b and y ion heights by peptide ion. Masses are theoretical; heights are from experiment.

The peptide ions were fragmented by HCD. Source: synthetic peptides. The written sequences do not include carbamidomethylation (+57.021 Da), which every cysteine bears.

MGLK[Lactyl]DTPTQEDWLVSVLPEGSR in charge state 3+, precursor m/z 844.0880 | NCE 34
175.119 68 y1
319.172 15 y3
545.268 100 y5
658.352 41 y6
757.420 29 y7
906.960 26 y16^2
943.521 68 y9
1056.605 25 y10
1288.573 45 b11

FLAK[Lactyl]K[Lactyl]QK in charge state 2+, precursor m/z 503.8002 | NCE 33
147.113 5 y1
261.160 19 b2
275.171 7 y2
332.197 2 b3
338.205 2 y4^2
373.724 5 y5^2
430.266 5 y6^2
475.287 26 y3
532.313 1 b4
675.404 22 y4
746.441 100 y5
859.525 17 y6

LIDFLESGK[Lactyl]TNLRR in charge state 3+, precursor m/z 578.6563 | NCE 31
175.119 17 y1
227.175 13 b2
342.202 11 b3
430.259 1 y6^2
458.770 1 y7^2
489.271 2 b4
502.286 8 y8^2
538.287 3 b9^2
566.807 15 y9^2
602.355 5 b5
623.349 17 y10^2
696.883 26 y11^2
754.397 100 y12^2
810.939 11 y13^2
916.532 1 y7
1003.564 1 y8
1132.607 1 y9

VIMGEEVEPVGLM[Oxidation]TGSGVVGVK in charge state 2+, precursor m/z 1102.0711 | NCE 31
147.113 15 y1
213.160 39 b2
246.181 2 y2
303.203 28 y3
344.200 7 b3
401.222 5 b4
402.271 20 y4
501.340 2 y5
530.264 16 b5
558.361 5 y6
645.393 3 y7
658.866 24 y14^2
659.307 55 b6
702.414 15 y8
723.387 7 y15^2
758.375 26 b7
772.921 1 y16^2
803.462 24 y9
837.443 1 y17^2
887.418 27 b8
950.498 24 y10
995.995 1 y20^2
1063.582 8 y11
1083.539 3 b10
1120.603 47 y12
1219.672 4 y13
1253.645 2 b12
1316.724 100 y14
1445.767 38 y15
1544.835 9 y16
1673.878 4 y17
1702.803 1 b17
1859.942 1 y19
1990.982 1 y20

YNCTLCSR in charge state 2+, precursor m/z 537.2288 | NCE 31
175.119 29 y1
262.151 13 y2
268.136 2 y4^2
278.114 49 b2
398.676 8 y6^2
422.182 45 y3
438.144 8 b3
455.697 6 y7^2
535.266 52 y4
636.313 59 y5
652.276 1 b5
796.344 100 y6
910.387 27 y7

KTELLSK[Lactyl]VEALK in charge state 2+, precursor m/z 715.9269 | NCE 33
147.113 100 y1
230.150 2 b2
260.197 22 y2
331.234 4 y3
359.193 3 b3
436.758 1 b7^2
472.277 27 b4
585.361 16 b5
601.356 60 y10^2
672.393 23 b6
872.509 17 b7
1171.657 2 b10

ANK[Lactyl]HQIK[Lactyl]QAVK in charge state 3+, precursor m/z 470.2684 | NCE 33
147.113 100 y1
186.087 16 b2
246.181 34 y2
262.135 4 b4^2
317.218 38 y3
326.164 6 b5^2
386.203 19 b3
445.277 36 y4
482.764 9 b7^2
512.301 47 y8^2
523.262 19 b4
546.793 8 b8^2
612.359 39 y9^2
645.393 70 y5
651.321 28 b5
669.380 38 y10^2
758.477 34 y6
764.405 35 b6
886.536 42 y7
964.521 7 b7
1023.595 28 y8
1092.580 11 b8

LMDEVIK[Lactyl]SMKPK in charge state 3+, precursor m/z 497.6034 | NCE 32
147.113 34 y1
244.166 52 y2
245.132 29 b2
360.159 8 b3
372.261 20 y3
452.270 16 y7^2
489.201 11 b4
501.804 7 y8^2
503.301 12 y4
566.326 26 y9^2
588.270 7 b5
590.333 60 y5
623.839 62 y10^2
689.359 22 y11^2
790.449 100 y6
903.533 52 y7
1002.602 14 y8
1246.671 14 y10

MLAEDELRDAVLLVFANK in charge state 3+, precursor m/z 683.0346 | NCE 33
147.113 25 y1
245.132 56 b2
261.156 50 y2
316.169 14 b3
332.193 40 y3
445.212 3 b4
479.261 55 y4
537.250 5 b9^2
572.769 6 b10^2
578.330 31 y5
622.303 3 b11^2
623.369 3 y11^2
679.911 11 y12^2
691.414 21 y6
744.433 10 y13^2
801.946 13 y14^2
804.498 15 y7
858.455 2 b15^2
866.467 15 y15^2
893.974 7 b16^2
901.986 100 y16^2
903.566 2 y8
958.528 32 y17^2
974.603 2 y9
1073.493 3 b9
1089.630 4 y10
1144.530 14 b10
1243.599 15 b11
1356.683 6 b12

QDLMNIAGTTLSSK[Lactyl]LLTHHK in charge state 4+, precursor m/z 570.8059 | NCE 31
147.113 21 y1
244.093 17 b2
261.643 1 y4^2
284.172 32 y2
318.185 1 y5^2
357.177 40 b3
374.727 2 y6^2
412.575 1 y10^3
421.231 19 y3
474.785 4 y7^2
488.217 20 b4
518.301 6 y8^2
522.278 37 y4
561.817 31 y9^2
598.335 2 y16^3
602.260 85 b5
618.359 23 y10^2
635.362 29 y5
666.351 1 b18^3
668.883 21 y11^2
715.344 24 b6
719.407 16 y12^2
747.917 100 y13^2
783.436 44 y14^2
786.381 2 b7
839.978 3 y15^2
843.403 1 b8
879.969 2 b16^2
896.999 1 y16^2
930.493 1 b17^2
944.451 1 b9
948.562 11 y7
1035.595 23 y8
1122.627 41 y9
1235.711 8 y10
1336.758 2 y11

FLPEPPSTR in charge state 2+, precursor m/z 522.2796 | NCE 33
175.119 13 y1
230.629 3 y4^2
261.160 16 b2
279.156 68 y5^2
363.199 2 y3
392.203 20 y7^2
460.251 11 y4
557.304 100 y5
686.347 7 y6
783.400 51 y7

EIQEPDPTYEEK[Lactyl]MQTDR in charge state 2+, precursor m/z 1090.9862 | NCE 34
175.119 24 y1
243.134 5 b2
290.146 4 y2
371.193 18 b3
391.194 9 y3
500.235 3 b4
519.252 10 y4
650.293 15 y5
735.332 14 y11^2
850.409 19 y6
979.451 21 y7
1108.494 20 y8
1271.557 19 y9
1372.605 9 y10
1469.658 100 y11
1584.685 5 y12
1681.737 40 y13
1810.780 4 y14

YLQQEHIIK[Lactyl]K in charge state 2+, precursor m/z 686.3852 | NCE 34
147.113 48 y1
347.229 96 y2
400.190 7 b6^2
456.732 15 b7^2
460.313 29 y3
573.397 4 y4
799.373 73 b6
912.457 60 b7
1025.542 100 b8
1225.658 22 b9

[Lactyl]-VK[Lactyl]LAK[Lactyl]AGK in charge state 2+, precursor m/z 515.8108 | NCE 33
147.113 60 y1
172.097 12 b1
204.134 20 y2
275.171 41 y3
372.213 52 b2
430.266 7 y7^2
475.287 100 y4
546.325 64 y5
659.409 92 y6
859.525 29 y7